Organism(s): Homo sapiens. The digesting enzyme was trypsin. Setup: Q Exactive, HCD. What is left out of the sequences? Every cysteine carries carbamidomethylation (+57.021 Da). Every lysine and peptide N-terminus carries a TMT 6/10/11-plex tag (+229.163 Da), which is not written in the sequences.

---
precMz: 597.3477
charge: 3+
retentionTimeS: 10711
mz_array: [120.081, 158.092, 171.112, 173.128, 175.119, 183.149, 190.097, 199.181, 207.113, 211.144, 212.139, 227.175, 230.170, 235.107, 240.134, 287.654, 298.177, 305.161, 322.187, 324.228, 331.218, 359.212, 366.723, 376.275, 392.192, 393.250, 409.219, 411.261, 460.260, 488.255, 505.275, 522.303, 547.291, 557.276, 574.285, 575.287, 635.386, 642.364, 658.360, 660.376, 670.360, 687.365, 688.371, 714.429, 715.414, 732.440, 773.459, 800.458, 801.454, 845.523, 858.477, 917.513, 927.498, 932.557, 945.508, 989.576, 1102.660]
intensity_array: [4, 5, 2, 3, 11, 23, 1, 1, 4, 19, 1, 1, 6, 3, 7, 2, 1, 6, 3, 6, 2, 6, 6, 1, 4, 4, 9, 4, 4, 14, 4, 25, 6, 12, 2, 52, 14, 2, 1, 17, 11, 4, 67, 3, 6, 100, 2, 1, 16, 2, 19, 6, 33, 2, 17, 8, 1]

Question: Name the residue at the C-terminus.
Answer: R, arginine.

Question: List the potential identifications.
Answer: EESILGSIPLLSFR (0.99)

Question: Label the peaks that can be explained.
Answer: y(1) 175.119; y(2) 322.187; y(3) 409.219; y(4) 522.303; y(5) 635.386; y(6) 732.440; y(6)++ 366.723; y(7) 845.523; y(8) 932.557; y(9) 989.576; y(10) 1102.660; b(1) 359.212; b(2) 488.255; b(3) 575.287; b(4) 688.371; b(5) 801.454; b(6) 858.477; b(7) 945.508; y(1)-NH3 158.092; y(2)-NH3 305.161; y(3)-NH3 392.192; y(4)-NH3 505.275; y(6)-H2O 714.429; y(6)-NH3 715.414; b(3)-H2O 557.276; b(4)-H2O 670.360; b(7)-H2O 927.498; a(1) 331.218; a(2) 460.260; a(3) 547.291; a(4) 660.376; a(5) 773.459; a(7) 917.513; internal LG 171.112; internal IP-CO 183.149; internal IL-CO 199.181; internal SF-CO 207.113; internal IP 211.144; internal IL 227.175; internal SF 235.107; internal SIP 298.177; internal IPL 324.228; internal SIPL 411.261; imm. F 120.081; tag ion 230.170